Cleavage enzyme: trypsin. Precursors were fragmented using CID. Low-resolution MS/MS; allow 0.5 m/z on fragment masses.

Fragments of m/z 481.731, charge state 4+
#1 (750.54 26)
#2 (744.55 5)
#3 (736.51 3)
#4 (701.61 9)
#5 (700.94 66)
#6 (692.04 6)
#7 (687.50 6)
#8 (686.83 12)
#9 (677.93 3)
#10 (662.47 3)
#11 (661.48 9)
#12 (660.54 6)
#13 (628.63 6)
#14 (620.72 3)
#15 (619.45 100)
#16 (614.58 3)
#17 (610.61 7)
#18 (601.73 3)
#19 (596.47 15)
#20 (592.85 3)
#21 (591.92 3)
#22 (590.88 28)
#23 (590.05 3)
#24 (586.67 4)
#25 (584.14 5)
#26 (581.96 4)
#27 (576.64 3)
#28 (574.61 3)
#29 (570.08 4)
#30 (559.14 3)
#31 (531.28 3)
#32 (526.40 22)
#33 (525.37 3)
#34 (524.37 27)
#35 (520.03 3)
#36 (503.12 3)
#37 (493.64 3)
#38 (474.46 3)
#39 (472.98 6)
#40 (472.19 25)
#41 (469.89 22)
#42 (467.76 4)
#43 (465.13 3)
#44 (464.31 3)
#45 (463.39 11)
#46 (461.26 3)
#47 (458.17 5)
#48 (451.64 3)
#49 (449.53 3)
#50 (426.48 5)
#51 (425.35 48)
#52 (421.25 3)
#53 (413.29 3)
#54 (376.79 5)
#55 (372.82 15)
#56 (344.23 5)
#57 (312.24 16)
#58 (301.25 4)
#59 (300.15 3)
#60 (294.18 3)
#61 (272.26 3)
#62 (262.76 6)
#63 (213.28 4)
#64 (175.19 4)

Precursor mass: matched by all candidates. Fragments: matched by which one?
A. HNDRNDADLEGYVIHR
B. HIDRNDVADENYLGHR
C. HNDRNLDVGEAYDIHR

A

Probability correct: 0.99
Assignments: 619.45 is b11^2, 700.94 is b12^2, 425.35 is y3, 590.88 is b10^2, 524.37 is y4, 750.54 is b13^2, 469.89 is b8^2, 526.40 is b9^2, 312.24 is y2, 596.47 is y15^3, 372.82 is y6^2, 701.61 is y12^2, 687.50 is y5, 744.55 is y6, 426.48 is y3 13C, 175.19 is y1, 525.37 is y4 13C